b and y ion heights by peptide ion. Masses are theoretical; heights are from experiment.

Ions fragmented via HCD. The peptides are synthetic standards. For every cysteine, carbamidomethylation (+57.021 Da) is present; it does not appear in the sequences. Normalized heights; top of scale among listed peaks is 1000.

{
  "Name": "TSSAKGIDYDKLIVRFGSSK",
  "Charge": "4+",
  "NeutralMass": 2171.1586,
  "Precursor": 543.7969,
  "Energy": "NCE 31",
  "mz_values": [662.03, 691.04, 471.60, 161.09, 503.81, 609.34, 189.09, 849.46, 567.85, 625.37, 633.02, 566.65, 760.38, 447.26, 764.41, 706.90, 147.11, 378.90, 893.52, 780.44, 509.94, 525.27, 676.02, 417.25, 681.37, 1006.60, 532.27, 645.36, 1038.47, 913.51, 820.95, 390.72, 234.14, 640.33, 647.01, 923.45, 347.16, 378.20, 380.70, 276.12, 549.97, 547.64, 321.18, 341.19],
  "intensity_values": [1000, 558, 556, 555, 438, 393, 384, 325, 322, 239, 218, 198, 187, 182, 164, 160, 159, 122, 99, 93, 86, 78, 69, 66, 60, 59, 53, 48, 48, 47, 44, 41, 39, 30, 29, 23, 22, 22, 21, 21, 17, 16, 16, 12],
  "annotation": ["y18+++", "y19+++", "y12+++", "y3++", "y9++", "y16+++", "b2+", "y15++", "y10++", "y11++", "y17+++", "y15+++", "b8+", "y8++", "y13++", "y12++", "y1+", "y10+++", "y8+", "y7+", "y13+++", "y5+", "b19+++", "y11+++", "y6+", "y9+", "b6+", "b7+", "b10+", "y16++", "y14++", "y7++", "y2+", "b12++", "b18+++", "b9+", "b4+", "y4+", "b8++", "b3+", "b15+++", "y14+++", "y3+", "y6++"]
}

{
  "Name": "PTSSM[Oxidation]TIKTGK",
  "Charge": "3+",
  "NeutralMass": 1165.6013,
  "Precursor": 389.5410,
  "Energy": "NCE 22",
  "mz_values": [535.28, 484.76, 433.28, 147.11, 199.11, 441.24, 305.18, 482.24, 546.36, 510.76, 397.73, 204.13],
  "intensity_values": [1000, 322, 107, 105, 84, 84, 74, 33, 30, 24, 23, 18],
  "annotation": ["y10++", "y9++", "y4+", "y1+", "b2+", "y8++", "y3+", "b9++", "y5+", "b10++", "y7++", "y2+"]
}

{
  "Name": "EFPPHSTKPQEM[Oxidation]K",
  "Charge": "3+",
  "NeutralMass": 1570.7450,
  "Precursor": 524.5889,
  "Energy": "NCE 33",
  "mz_values": [648.32, 599.80, 551.27, 294.15, 277.12, 324.65, 964.48, 147.11, 482.74, 639.81, 877.44, 575.29, 423.19, 1101.54, 776.40, 388.70, 1198.59, 212.10, 713.33, 439.23, 721.86],
  "intensity_values": [1000, 398, 280, 113, 99, 94, 88, 82, 62, 56, 37, 34, 34, 27, 26, 16, 14, 12, 11, 11, 11],
  "annotation": ["y11++", "y10++", "y9++", "y2+", "b2+", "y5++", "y8+", "y1+", "y8++", "b11++", "y7+", "b10++", "y3+", "y9+", "y6+", "y6++", "y10+", "y3++", "b12++", "y7++", "y12++"]
}

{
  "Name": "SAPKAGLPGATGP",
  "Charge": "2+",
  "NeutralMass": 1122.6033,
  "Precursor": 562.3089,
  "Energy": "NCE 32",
  "mz_values": [173.09, 116.07, 499.25, 274.14, 850.48, 625.37, 483.27, 159.08, 951.53, 1008.55, 779.44, 965.54, 425.74, 390.22, 455.26, 512.28, 256.13, 345.18, 361.71, 504.78, 402.20, 476.27, 868.49, 612.34, 740.39, 669.36],
  "intensity_values": [1000, 771, 347, 258, 235, 226, 201, 143, 119, 85, 76, 73, 61, 45, 38, 32, 31, 16, 16, 16, 16, 15, 14, 11, 7, 3],
  "annotation": ["y2+", "y1+", "y6+", "y3+", "b10+", "b7+", "y11++", "b2+", "b11+", "b12+", "b9+", "y11+", "b10++", "b9++", "b5+", "b6+", "b3+", "y4+", "b8++", "b12++", "y5+", "b11++", "y10+", "y7+", "y9+", "y8+"]
}

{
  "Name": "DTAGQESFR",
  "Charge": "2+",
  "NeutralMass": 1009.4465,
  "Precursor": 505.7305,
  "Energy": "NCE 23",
  "mz_values": [723.34, 794.38, 217.08, 538.26, 397.69, 666.32, 409.22, 345.14, 288.12, 473.20, 175.12, 448.22, 322.19, 333.66, 362.17, 602.24, 689.27],
  "intensity_values": [1000, 993, 418, 353, 310, 210, 149, 87, 83, 74, 58, 57, 48, 38, 34, 32, 17],
  "annotation": ["y6+", "y7+", "b2+", "y4+", "y7++", "y5+", "y3+", "b4+", "b3+", "b5+", "y1+", "y8++", "y2+", "y5++", "y6++", "b6+", "b7+"]
}

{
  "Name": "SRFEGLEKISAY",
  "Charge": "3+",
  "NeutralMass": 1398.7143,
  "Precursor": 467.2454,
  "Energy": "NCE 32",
  "mz_values": [182.08, 577.27, 819.40, 690.36, 520.25, 710.37, 947.49, 581.33, 609.83, 244.14, 530.79, 574.31, 253.12, 474.25, 391.21, 453.23, 340.15, 289.14],
  "intensity_values": [1000, 814, 661, 363, 241, 208, 151, 132, 120, 106, 104, 97, 91, 70, 63, 17, 12, 10],
  "annotation": ["y1+", "b5+", "b7+", "b6+", "b4+", "y6+", "b8+", "y5+", "b11++", "b2+", "b9++", "b10++", "y2+", "b8++", "b3+", "y4+", "y3+", "b5++"]
}

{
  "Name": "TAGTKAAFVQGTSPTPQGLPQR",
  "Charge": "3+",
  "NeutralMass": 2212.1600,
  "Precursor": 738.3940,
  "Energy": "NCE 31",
  "mz_values": [993.55, 398.23, 795.45, 400.23, 847.47, 975.53, 1080.58, 497.28, 488.27, 570.34, 748.40, 175.12, 173.09, 601.33, 896.49, 540.79, 1238.65, 1220.63, 516.78, 1032.55, 698.39, 758.39, 530.29, 424.24, 567.30],
  "intensity_values": [1000, 659, 645, 432, 239, 203, 189, 171, 163, 157, 155, 131, 109, 102, 99, 95, 94, 89, 77, 72, 64, 60, 53, 46, 45],
  "annotation": ["y9+", "y7++", "y7+", "y3+", "b9+", "b10+", "y10+", "y9++", "b10++", "y5+", "b8+", "y1+", "b2+", "b7+", "y8+", "y10++", "y12+", "b13+", "b11++", "b11+", "y6+", "b16++", "b6+", "b9++", "b12++"]
}

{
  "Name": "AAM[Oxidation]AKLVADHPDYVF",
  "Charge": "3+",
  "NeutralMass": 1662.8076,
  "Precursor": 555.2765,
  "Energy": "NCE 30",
  "mz_values": [166.09, 700.34, 618.81, 749.87, 1024.52, 512.77, 290.12, 361.15, 602.33, 265.15, 887.47, 143.08, 489.25, 772.44, 561.29],
  "intensity_values": [1000, 655, 521, 178, 85, 82, 74, 51, 41, 29, 27, 27, 20, 17, 9],
  "annotation": ["y1+", "b13++", "b12++", "b14++", "b10+", "b10++", "b3+", "b4+", "b6+", "y2+", "b9+", "b2+", "b5+", "b8+", "b11++"]
}

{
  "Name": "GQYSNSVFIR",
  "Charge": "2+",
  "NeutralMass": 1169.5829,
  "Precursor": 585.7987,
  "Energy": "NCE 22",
  "mz_values": [985.51, 186.09, 822.45, 493.26, 435.27, 735.41, 349.15, 621.37, 534.34, 175.12, 288.20, 436.18, 550.23, 557.29, 996.48, 883.39, 637.26],
  "intensity_values": [1000, 905, 637, 309, 268, 251, 224, 206, 130, 119, 104, 71, 32, 32, 26, 20, 19],
  "annotation": ["y8+", "b2+", "y7+", "y8++", "y3+", "y6+", "b3+", "y5+", "y4+", "y1+", "y2+", "b4+", "b5+", "y9++", "b9+", "b8+", "b6+"]
}

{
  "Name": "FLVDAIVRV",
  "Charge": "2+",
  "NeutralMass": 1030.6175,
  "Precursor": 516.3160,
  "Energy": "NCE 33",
  "mz_values": [771.47, 672.40, 261.16, 557.38, 884.56, 486.34, 373.26, 274.19, 360.23, 475.26, 386.24, 546.29],
  "intensity_values": [1000, 717, 385, 367, 111, 89, 62, 36, 11, 8, 5, 4],
  "annotation": ["y7+", "y6+", "b2+", "y5+", "y8+", "y4+", "y3+", "y2+", "b3+", "b4+", "y7++", "b5+"]
}

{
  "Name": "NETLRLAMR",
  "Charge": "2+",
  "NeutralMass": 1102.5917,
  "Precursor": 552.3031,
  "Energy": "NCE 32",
  "mz_values": [175.12, 430.76, 929.49, 244.09, 490.28, 798.45, 377.20, 614.33, 380.24, 345.14, 306.16, 495.28],
  "intensity_values": [1000, 724, 383, 325, 277, 181, 151, 142, 106, 88, 82, 64],
  "annotation": ["y1+", "y7++", "b8+", "b2+", "y4+", "b7+", "y3+", "b5+", "y6++", "b3+", "y2+", "y8++"]
}

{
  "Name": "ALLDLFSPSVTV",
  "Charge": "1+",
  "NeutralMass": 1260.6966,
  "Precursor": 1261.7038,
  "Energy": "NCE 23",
  "mz_values": [502.29, 760.42, 1043.58, 589.32, 1144.62, 673.39, 736.39, 944.51, 526.32, 1077.58],
  "intensity_values": [1000, 958, 769, 640, 507, 293, 145, 110, 105, 87],
  "annotation": ["y5+", "b7+", "b10+", "y6+", "b11+", "b6+", "y7+", "b9+", "b5+", "y10+"]
}

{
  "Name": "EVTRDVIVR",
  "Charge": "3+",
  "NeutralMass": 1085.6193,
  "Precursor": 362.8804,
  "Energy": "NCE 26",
  "mz_values": [387.27, 429.76, 274.19, 379.24, 175.12, 479.30, 486.34, 601.37, 194.14, 229.12, 700.36, 137.60],
  "intensity_values": [1000, 753, 564, 220, 204, 114, 61, 55, 47, 14, 11, 4],
  "annotation": ["y3+", "y7++", "y2+", "y6++", "y1+", "y8++", "y4+", "y5+", "y3++", "b2+", "b6+", "y2++"]
}